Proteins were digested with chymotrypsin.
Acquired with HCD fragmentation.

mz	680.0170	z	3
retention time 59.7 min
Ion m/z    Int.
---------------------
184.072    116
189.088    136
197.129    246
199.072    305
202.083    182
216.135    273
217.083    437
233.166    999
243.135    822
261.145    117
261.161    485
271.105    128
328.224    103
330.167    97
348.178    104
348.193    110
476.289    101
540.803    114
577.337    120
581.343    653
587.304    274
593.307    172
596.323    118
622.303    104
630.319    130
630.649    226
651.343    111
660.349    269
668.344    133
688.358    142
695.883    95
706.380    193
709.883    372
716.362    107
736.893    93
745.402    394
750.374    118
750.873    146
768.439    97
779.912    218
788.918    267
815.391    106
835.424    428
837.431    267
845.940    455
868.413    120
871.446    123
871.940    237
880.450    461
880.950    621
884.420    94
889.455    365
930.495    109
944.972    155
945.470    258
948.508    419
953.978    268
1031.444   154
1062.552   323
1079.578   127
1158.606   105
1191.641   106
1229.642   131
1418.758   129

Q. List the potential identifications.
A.
- FLSKTEELNKEVASNSEL [99%]

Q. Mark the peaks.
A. 184.072 -> internal SN-H2O, 189.088 -> internal SE-CO, 199.072 -> internal SE-H2O, 202.083 -> internal SN, 216.135 -> internal SK, 217.083 -> internal SE, 233.166 -> a2, 243.135 -> y2-H2O, 261.145 -> y2, 261.161 -> b2, 330.167 -> y3-H2O, 348.178 -> y3, 348.193 -> b3, 476.289 -> b4, 577.337 -> b5, 593.307 -> y11-H2O++, 651.343 -> b11-H2O++, 660.349 -> b11++, 706.380 -> b6, 709.883 -> b12++, 736.893 -> b13-NH3++, 745.402 -> b13++, 779.912 -> b14-H2O++, 788.918 -> b14++, 835.424 -> b7, 837.431 -> b15-NH3++, 845.940 -> b15++, 880.450 -> b16-H2O++, 880.950 -> b16-NH3++, 889.455 -> b16++, 930.495 -> b8-H2O, 944.972 -> b17-H2O++, 945.470 -> b17-NH3++, 948.508 -> b8, 953.978 -> b17++, 1062.552 -> b9, 1418.758 -> b12

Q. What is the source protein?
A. Keratin, type I cytoskeletal 16 (KRT16, P08779), residues 308 to 325.

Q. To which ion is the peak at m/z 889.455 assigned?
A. The signal at m/z 889.455 is annotated b16++: the first 16 residues (FLSKTEELNKEVASNS), charge 2+.

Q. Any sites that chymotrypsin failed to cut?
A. 3 left uncut: after F1, L2 and L8.